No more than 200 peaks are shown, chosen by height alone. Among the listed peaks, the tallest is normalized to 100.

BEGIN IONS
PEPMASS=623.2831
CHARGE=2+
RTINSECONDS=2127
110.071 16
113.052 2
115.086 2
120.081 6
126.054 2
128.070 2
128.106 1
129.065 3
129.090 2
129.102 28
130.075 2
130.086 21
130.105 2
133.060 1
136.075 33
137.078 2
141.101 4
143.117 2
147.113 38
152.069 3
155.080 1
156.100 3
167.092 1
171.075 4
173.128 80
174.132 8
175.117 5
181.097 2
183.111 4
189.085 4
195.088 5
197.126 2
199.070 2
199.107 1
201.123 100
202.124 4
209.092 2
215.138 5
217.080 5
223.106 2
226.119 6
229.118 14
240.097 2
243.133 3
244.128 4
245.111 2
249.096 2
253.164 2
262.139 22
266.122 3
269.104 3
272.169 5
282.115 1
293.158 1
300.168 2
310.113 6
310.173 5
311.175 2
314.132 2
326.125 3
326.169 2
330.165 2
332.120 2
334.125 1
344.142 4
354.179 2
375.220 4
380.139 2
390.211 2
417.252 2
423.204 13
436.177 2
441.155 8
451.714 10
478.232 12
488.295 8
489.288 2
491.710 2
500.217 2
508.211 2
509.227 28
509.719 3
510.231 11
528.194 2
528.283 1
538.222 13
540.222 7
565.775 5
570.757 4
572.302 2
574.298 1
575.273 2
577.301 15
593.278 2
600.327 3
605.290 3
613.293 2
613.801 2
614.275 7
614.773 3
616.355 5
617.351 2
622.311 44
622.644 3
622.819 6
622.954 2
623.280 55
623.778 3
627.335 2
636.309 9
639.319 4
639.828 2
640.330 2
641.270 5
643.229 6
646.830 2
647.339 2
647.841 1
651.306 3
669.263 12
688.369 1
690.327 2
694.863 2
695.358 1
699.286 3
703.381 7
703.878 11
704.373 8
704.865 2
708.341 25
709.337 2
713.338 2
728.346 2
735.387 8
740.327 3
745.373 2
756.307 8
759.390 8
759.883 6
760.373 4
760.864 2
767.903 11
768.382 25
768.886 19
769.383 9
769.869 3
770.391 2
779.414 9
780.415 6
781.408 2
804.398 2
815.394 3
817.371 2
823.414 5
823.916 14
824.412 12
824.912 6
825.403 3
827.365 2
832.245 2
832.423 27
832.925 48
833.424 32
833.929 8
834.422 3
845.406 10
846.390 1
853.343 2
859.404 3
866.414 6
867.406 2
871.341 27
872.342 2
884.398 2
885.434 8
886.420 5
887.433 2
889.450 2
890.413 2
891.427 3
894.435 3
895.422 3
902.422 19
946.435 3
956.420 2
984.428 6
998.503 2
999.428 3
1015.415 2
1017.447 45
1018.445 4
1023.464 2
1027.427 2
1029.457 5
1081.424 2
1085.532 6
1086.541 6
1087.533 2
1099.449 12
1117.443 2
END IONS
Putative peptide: DIDGHMVCLDK
Certainty: 99%
Next best: none
Mass error: -1.0 ppm
Share of listed intensity explained: 44%
Observed mass: 1244.552 Da
Residues the ladder does not order: none
Peaks accounted for:
- imm H, 110.071
- y1-H2O, 129.102
- y1-NH3, 130.086
- y1-H2O+i, 130.105
- y1, 147.113
- int. GH-CO, 167.092
- int. GH, 195.088
- a2, 201.123
- a2+i, 202.124
- b2, 229.118
- y2-H2O, 244.128
- y2-NH3, 245.111
- y2, 262.139
- int. HM, 269.104
- int. DGH, 310.113
- int. GHM, 326.125
- int. MVC, 334.125
- b3, 344.142
- y3, 375.220
- y7^2, 423.204
- b8^2, 436.177
- int. DGHM, 441.155
- y8^2, 451.714
- y4, 478.232
- y9-H2O^2, 500.217
- y9^2, 509.227
- a5, 510.231
- b5, 538.222
- y10^2, 565.775
- y5, 577.301
- prec-H2O^2, 614.275
- prec-H2O^2+i, 614.773
- prec^2, 623.280
- prec^2+i, 623.778
- a6, 641.270
- b6, 669.263
- y6-H2O, 690.327
- y6, 708.341
- y7, 845.406
- b8, 871.341
- b8+i, 872.342
- y8, 902.422
- b9, 984.428
- y9-H2O, 999.428
- y9, 1017.447
- y9+i, 1018.445
- b10, 1099.449

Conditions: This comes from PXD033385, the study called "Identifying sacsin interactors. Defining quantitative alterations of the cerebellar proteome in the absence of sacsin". Organisms in this study: Homo sapiens and Mus musculus. The sample: strain: C57BL/6; material: cerebellum; genotype: wild type; extract: whole tissue lysate (8 M urea); method: Orbitrap Exploris 480. Digestion was done with trypsin. Note that fragmentation was by HCD.